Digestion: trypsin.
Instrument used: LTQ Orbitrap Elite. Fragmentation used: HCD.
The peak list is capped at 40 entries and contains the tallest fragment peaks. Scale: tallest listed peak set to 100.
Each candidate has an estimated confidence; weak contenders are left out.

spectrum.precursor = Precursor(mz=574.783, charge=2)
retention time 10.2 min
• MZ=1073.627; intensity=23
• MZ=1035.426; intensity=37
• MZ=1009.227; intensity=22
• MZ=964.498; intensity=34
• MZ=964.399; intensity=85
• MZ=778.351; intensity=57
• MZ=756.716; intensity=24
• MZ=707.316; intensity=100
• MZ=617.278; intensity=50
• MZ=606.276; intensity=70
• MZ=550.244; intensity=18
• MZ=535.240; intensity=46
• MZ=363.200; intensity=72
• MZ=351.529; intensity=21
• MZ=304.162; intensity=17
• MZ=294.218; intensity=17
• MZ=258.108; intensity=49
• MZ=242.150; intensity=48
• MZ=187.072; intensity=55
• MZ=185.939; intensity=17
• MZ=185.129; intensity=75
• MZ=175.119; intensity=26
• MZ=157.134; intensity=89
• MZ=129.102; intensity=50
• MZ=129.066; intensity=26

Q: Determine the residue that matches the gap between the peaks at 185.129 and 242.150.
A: It works out to 57.021, which fits glycine (G) (residue mass 57.021).

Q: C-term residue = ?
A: Residue: arginine (R).

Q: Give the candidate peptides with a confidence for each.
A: LAGEATAGDTSR, probability 0.99

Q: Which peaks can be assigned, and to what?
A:
int. AG 129.066
a2 157.134
y1 175.119
b2 185.129
int. GE 187.072
b3 242.150
int. AGE 258.108
y3 363.200
y5 535.240
y6 606.276
y7 707.316
y8 778.351
y10 964.399
y11 1035.426